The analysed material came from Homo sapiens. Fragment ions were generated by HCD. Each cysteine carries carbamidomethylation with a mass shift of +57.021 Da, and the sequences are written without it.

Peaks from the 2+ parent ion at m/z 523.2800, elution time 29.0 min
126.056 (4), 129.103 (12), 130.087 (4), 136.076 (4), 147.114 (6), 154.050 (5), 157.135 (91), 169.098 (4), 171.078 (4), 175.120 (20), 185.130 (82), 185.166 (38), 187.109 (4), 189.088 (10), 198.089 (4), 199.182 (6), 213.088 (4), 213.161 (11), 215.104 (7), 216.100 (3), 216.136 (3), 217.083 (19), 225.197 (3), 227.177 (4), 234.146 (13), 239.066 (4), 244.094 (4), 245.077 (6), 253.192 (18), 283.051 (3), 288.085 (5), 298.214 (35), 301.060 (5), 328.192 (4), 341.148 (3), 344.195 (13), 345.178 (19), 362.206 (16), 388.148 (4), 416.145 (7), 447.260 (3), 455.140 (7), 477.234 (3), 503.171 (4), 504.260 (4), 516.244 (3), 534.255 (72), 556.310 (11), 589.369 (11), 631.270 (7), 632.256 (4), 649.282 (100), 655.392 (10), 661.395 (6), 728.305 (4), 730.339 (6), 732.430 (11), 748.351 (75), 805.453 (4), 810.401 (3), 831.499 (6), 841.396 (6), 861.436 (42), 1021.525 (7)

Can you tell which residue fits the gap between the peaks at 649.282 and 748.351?
A residue mass of 99.068, that of valine (V), matches the observed gap of 99.069.

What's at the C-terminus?
K, that is, lysine.

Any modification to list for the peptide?
No.

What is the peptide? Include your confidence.
ALLVDGDQSK
How sure: confident

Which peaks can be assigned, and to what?
649.282 → y6
157.135 → a2
185.130 → b2
748.351 → y7
534.255 → y5
861.436 → y8
185.166 → LV-CO internal
298.214 → b3
345.178 → y3-NH3
362.206 → y3
344.195 → y3-H2O
234.146 → y2
129.103 → y1-H2O
213.161 → LV internal
215.104 → VD internal
416.145 → DGDQ internal
631.270 → y6-H2O
199.182 → LL-CO internal
730.339 → y7-H2O
147.114 → y1
288.085 → DGD internal
187.109 → VD-CO internal
244.094 → DQ internal
227.177 → LL internal
130.087 → y1-NH3
632.256 → y6-NH3
198.089 → QS-H2O internal
388.148 → GDQS internal
477.234 → y4
516.244 → y5-H2O
216.136 → y2-H2O
216.100 → QS internal

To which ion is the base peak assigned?
That peak, m/z 649.282, is y6: the last 6 residues (DGDQSK), charge 1+.

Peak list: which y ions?
y1, y2, y3, y4, y5, y6, y7 and y8.